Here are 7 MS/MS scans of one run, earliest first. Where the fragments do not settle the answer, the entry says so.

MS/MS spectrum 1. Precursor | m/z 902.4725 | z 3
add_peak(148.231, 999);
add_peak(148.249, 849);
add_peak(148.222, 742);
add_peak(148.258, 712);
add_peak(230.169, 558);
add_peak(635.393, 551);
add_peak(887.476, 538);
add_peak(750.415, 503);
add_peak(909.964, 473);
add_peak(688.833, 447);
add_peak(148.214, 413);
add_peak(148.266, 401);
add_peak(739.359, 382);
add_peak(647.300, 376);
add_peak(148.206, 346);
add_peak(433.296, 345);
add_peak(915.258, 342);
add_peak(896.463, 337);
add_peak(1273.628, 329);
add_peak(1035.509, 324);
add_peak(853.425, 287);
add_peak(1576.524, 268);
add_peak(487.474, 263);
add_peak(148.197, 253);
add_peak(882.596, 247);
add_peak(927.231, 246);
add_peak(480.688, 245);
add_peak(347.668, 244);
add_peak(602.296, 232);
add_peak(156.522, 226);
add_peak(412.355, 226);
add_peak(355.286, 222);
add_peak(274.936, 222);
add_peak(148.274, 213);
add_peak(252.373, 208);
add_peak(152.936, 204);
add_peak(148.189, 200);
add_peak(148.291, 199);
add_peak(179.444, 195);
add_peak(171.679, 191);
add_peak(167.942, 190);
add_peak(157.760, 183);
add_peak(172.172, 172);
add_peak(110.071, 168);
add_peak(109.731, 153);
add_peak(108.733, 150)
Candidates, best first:
  [+229.1629]-C[+57.0215]QEPC[+57.0215]K[+229.1629]DTVQIHDTTGK[+229.1629] with an M+1 precursor (90%)
Intensity explained: 29%
Peaks accounted for: 433.296 (y2), 635.393 (y4), 750.415 (y5), 887.476 (y6), 647.300 (b3), 688.833 (b7^2+), 739.359 (b8^2+), 1035.509 (b13^2+), 896.463 (p-NH3^3+), 110.071 (Imm-H), 230.169 (tag ion)

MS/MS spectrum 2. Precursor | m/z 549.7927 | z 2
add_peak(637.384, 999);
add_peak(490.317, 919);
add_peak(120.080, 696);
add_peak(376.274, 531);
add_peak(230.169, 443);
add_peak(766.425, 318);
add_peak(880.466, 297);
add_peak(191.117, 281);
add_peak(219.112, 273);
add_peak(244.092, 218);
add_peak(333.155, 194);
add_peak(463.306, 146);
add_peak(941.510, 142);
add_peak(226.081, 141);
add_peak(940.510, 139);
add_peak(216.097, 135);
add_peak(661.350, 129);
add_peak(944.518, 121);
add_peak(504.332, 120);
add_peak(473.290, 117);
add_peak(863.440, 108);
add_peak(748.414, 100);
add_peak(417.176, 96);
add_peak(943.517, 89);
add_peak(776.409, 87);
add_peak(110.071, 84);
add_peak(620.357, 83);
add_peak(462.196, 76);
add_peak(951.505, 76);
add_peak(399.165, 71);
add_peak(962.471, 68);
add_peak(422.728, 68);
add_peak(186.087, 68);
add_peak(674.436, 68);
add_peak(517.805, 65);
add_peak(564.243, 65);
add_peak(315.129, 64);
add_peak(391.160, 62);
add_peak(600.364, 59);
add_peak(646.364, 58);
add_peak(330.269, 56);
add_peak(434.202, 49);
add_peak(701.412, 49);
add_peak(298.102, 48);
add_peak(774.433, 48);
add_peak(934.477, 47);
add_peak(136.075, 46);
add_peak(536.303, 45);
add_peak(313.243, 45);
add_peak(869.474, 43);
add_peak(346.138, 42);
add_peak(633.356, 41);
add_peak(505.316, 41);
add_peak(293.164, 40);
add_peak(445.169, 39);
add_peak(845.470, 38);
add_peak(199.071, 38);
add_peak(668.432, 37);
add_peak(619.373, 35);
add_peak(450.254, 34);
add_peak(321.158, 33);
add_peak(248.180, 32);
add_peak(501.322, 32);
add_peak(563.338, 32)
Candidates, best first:
  FANEFNK[+229.1629] (99%)
Precursor mass error: -0.0 ppm; Intensity explained: 72%
Peaks accounted for: 376.274 (y1), 490.317 (y2), 637.384 (y3), 766.425 (y4), 880.466 (y5), 951.505 (y6), 219.112 (b2), 333.155 (b3), 462.196 (b4), 473.290 (y2-NH3), 619.373 (y3-H2O), 620.357 (y3-NH3), 748.414 (y4-H2O), 863.440 (y5-NH3), 934.477 (y6-NH3), 445.169 (b4-NH3), 191.117 (a2), 434.202 (a4), 186.087 (int(AN)), 216.097 (int(NE-CO)), 226.081 (int(NE-H2O)), 244.092 (int(NE)), 315.129 (int(ANE)), 391.160 (int(NEF)), 120.080 (Imm-F), 230.169 (tag ion)

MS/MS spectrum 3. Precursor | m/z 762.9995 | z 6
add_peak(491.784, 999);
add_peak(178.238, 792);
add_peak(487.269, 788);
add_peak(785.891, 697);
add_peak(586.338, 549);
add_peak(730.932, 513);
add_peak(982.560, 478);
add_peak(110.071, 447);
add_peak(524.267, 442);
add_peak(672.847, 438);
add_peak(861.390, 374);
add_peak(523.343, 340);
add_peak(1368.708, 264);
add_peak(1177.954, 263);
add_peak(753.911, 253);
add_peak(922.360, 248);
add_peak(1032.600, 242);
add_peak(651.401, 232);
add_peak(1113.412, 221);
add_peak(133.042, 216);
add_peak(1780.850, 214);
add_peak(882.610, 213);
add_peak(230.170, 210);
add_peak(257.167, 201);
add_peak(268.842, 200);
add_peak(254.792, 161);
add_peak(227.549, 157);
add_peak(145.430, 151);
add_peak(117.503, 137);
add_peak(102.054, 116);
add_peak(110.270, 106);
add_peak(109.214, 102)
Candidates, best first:
  [+229.1629]-QEVC[+57.0215]DGENDC[+57.0215]RDGSDEEEHLC[+57.0215]HTPETTC[+57.0215]PPHQFK[+229.1629] with an M+1 precursor (50%)
  [+229.1629]-QEVC[+57.0215]DGEN[+0.9840]DC[+57.0215]RDGSDEEEHLC[+57.0215]HTPETTC[+57.0215]PPHQFK[+229.1629] (5%)
Either deamidation, or the instrument picked a heavier isotope.
Peaks accounted for (top candidate): 523.343 (y2), 651.401 (y3), 982.560 (y6), 491.784 (y6^2+), 672.847 (y9^2+), 785.891 (y11^2+), 524.267 (y11^3+), 487.269 (b2), 586.338 (b3), 861.390 (b5), 102.054 (Imm-E), 110.071 (Imm-H), 133.042 (Imm-C(cam)), 230.170 (tag ion)

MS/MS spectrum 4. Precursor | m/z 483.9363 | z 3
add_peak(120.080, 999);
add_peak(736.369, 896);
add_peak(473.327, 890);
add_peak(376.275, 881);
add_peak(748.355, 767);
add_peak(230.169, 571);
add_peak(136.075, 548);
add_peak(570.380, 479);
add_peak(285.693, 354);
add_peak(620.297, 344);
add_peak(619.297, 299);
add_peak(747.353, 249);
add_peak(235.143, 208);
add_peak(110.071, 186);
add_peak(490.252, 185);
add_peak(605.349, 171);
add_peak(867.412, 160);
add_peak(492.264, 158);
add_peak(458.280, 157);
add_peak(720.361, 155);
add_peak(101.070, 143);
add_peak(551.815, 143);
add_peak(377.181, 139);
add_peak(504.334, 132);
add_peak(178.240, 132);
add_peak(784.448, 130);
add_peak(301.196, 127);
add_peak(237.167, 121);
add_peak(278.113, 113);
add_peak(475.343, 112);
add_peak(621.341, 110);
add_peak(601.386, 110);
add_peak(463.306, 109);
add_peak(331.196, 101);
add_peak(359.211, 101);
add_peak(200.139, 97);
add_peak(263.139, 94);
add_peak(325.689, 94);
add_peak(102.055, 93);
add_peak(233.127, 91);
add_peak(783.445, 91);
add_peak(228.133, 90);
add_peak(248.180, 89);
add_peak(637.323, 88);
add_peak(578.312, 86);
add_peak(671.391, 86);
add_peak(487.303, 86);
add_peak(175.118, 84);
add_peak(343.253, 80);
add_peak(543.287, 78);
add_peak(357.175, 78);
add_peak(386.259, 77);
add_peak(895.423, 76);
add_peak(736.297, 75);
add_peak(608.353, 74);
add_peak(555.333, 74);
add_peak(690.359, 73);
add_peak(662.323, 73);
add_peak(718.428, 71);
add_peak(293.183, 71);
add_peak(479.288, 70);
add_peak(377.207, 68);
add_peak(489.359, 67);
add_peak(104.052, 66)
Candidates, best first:
  VYNIEFNPPK[+229.1629] (99%)
Precursor mass error: +0.3 ppm; Intensity explained: 45%
Peaks accounted for: 376.275 (y1), 473.327 (y2), 237.167 (y2^2+), 570.380 (y3), 285.693 (y3^2+), 263.139 (b2), 377.181 (b3), 235.143 (a2), 200.139 (int(NI-CO)), 228.133 (int(NI)), 278.113 (int(YN)), 357.175 (int(NIE)), 102.055 (Imm-E), 120.080 (Imm-F), 136.075 (Imm-Y), 230.169 (tag ion)

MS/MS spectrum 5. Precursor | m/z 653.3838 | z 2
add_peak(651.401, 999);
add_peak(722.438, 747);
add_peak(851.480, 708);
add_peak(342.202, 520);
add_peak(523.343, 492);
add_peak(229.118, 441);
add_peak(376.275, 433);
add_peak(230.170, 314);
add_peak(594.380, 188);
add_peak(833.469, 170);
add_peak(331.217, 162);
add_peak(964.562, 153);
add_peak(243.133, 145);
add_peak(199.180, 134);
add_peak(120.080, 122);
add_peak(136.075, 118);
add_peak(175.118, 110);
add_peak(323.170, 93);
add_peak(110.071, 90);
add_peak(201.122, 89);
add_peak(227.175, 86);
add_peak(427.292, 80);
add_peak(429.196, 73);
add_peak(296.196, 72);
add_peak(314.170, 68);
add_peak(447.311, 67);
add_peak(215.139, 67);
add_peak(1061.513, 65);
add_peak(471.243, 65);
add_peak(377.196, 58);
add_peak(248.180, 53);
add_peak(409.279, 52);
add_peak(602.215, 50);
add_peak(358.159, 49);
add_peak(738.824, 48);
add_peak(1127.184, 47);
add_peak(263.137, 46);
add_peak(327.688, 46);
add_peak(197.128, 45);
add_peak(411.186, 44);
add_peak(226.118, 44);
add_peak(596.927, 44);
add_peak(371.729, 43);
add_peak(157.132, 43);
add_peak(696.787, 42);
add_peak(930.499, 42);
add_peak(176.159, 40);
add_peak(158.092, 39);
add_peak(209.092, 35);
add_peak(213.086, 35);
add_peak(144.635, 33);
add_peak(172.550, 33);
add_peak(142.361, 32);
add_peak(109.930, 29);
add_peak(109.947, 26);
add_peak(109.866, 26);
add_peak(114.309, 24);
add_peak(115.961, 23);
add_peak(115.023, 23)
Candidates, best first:
  IDLIEAGAFK[+229.1629] (99%)
Precursor mass error: -1.0 ppm; Intensity explained: 74%
Peaks accounted for: 376.275 (y1), 523.343 (y2), 594.380 (y3), 651.401 (y4), 722.438 (y5), 851.480 (y6), 964.562 (y7), 229.118 (b2), 342.202 (b3), 930.499 (b9), 833.469 (y6-H2O), 201.122 (a2), 199.180 (int(LI-CO)), 215.139 (int(IE-CO)), 227.175 (int(LI)), 243.133 (int(IE)), 314.170 (int(IEA)), 471.243 (int(DLIE)), 120.080 (Imm-F), 230.170 (tag ion)

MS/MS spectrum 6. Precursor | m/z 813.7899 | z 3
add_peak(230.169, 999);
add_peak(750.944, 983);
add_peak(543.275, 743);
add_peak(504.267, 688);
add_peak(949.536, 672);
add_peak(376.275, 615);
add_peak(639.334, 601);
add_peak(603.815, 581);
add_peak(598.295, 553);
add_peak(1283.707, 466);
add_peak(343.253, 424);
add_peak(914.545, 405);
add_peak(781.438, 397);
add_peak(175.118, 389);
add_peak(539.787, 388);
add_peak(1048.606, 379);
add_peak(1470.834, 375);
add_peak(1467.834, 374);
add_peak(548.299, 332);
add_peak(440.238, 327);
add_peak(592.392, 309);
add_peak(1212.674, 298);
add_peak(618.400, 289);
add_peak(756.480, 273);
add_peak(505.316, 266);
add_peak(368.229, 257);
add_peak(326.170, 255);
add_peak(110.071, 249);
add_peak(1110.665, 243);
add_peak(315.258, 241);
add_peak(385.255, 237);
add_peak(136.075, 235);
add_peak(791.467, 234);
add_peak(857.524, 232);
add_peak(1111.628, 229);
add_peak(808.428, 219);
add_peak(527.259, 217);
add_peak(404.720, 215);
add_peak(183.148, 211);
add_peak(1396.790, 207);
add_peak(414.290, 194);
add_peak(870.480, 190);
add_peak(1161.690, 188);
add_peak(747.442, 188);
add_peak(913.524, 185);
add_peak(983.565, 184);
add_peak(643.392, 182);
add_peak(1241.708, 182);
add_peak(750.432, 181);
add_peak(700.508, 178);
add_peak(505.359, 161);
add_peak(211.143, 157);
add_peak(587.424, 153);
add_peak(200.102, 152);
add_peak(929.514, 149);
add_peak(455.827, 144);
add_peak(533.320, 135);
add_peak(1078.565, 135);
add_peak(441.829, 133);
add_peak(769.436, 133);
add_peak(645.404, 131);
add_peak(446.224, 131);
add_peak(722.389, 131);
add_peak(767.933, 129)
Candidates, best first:
  [+229.1629]-C[+57.0215]HAPLAQAQALVTTELEK[+229.1629] with an M+1 precursor (99%)
Intensity explained: 40%
Peaks accounted for: 376.275 (y1), 505.316 (y2), 618.400 (y3), 747.442 (y4), 949.536 (y6), 1048.606 (y7), 1161.690 (y8), 527.259 (b2), 598.295 (b3), 808.428 (b5), 404.720 (b5^2+), 440.238 (b6^2+), 504.267 (b7^2+), 1078.565 (b8), 539.787 (b8^2+), 603.815 (b9^2+), 639.334 (b10^2+), 110.071 (Imm-H), 230.169 (tag ion)

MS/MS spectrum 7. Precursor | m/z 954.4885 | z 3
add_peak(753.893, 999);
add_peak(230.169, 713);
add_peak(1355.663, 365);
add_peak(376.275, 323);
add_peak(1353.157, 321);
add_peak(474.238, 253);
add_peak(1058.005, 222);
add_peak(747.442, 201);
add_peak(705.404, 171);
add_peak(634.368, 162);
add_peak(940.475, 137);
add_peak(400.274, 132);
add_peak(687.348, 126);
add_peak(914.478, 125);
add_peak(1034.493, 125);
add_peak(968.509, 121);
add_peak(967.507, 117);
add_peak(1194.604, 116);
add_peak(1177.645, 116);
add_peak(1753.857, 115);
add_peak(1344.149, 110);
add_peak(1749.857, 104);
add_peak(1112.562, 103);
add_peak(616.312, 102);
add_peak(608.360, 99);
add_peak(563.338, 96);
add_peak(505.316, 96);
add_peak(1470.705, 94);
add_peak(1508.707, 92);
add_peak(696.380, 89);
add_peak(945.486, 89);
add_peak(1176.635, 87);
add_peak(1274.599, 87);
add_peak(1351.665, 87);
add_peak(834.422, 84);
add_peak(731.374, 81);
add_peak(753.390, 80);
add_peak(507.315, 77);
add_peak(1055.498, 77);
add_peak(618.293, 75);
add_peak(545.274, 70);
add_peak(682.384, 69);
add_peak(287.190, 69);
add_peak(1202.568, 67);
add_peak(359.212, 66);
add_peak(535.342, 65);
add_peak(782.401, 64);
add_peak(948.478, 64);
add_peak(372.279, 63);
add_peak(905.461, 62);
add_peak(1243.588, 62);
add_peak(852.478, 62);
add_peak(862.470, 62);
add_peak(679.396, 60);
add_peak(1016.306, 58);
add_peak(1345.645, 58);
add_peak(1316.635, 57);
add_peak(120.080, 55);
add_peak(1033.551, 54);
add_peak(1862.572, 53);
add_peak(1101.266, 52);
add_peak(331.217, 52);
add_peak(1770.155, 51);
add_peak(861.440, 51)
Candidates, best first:
  [+229.1629]-EDAAAFAEK[+229.1629]N[+0.9840]GWSYDIEEK[+229.1629] (99%)
Precursor mass error: +2.1 ppm; Intensity explained: 56%
Peaks accounted for: 376.275 (y1), 505.316 (y2), 747.442 (y4), 862.470 (y5), 1112.562 (y7), 1355.663 (y9), 914.478 (y11^2+), 1194.604 (y17^2+), 359.212 (b1), 474.238 (b2), 545.274 (b3), 616.312 (b4), 687.348 (b5), 834.422 (b6), 905.461 (b7), 1034.493 (b8), 696.380 (b9^2+), 753.893 (b10^2+), 782.401 (b11^2+), 1058.005 (b15^2+), 1243.588 (b18^2+), 331.217 (a1), 948.478 (p-H2O^3+), 120.080 (Imm-F), 230.169 (tag ion)

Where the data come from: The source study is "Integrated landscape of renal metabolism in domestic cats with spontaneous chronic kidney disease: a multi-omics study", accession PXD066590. The sample material stems from Felis catus. The sample: material: kidney cortex. Enzymatic digestion was performed using trypsin. The mass spectrometer was Orbitrap Fusion Lumos.